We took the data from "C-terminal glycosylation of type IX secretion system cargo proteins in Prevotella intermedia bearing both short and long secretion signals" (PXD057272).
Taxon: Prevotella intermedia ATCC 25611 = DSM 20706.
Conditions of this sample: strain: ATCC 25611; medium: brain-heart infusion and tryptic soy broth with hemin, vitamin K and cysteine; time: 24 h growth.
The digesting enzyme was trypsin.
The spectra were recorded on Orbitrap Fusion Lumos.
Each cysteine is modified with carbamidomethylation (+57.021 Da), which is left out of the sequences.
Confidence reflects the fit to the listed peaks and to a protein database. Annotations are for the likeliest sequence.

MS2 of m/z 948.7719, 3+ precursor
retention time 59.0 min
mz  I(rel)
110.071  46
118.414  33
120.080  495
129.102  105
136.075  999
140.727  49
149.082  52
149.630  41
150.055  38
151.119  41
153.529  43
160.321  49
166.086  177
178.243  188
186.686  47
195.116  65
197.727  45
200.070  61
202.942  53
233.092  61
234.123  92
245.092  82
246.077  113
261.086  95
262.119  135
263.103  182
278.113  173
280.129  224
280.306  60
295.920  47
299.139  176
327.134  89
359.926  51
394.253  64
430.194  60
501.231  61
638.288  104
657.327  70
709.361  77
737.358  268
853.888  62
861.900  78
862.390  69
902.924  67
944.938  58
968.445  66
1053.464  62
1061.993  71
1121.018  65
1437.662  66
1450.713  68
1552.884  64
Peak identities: 110.071 imm H | 120.080 imm F | 136.075 imm Y | 149.082 b3-H2O²⁺ | 166.086 y1 | 262.119 y2-H2O | 263.103 y2-NH3 | 278.113 internal YN | 280.129 y2 | 299.139 internal YY-CO | 327.134 internal YY | 430.194 b4 | 501.231 b5 | 638.288 b6 | 709.361 a7 | 737.358 b7 | 861.900 b16²⁺ | 902.924 b17-NH3²⁺ | 968.445 b18²⁺ | 1061.993 b20-NH3²⁺ | 1437.662 b13
Possible sequences:
1. ADKDAHVW(ox)GVNLDGNNVNFGVYYNF (prob. 35%)
Neutral mass: 2843.294 Da